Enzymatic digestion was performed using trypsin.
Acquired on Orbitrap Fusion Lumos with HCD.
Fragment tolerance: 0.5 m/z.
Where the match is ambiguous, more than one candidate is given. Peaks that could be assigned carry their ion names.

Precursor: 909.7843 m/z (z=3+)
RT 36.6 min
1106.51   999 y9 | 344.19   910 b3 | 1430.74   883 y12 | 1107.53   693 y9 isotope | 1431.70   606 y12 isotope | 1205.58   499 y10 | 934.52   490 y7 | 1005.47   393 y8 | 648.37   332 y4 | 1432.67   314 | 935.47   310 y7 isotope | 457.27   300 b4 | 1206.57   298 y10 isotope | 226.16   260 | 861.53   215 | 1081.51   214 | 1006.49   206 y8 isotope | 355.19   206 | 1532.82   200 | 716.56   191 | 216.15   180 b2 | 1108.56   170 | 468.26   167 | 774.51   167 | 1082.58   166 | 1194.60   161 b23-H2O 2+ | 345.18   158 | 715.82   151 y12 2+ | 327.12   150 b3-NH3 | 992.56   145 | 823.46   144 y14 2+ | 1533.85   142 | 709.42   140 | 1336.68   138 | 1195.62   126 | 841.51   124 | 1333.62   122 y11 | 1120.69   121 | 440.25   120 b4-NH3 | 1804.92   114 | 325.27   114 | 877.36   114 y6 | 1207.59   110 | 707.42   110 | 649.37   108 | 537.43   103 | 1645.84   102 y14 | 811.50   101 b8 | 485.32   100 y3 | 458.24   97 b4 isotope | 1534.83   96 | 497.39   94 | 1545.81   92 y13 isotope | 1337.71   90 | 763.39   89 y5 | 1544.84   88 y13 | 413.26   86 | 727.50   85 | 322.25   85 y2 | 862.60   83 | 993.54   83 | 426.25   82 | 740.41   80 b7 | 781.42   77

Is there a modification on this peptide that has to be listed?
No, there is none to report.

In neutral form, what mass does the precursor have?
Neutral mass = 3 × (m/z − 1.00728) = 2726.331 Da.

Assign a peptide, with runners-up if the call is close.
TNQIPSVALSATNPQVTAGNDYYFR, probability 0.99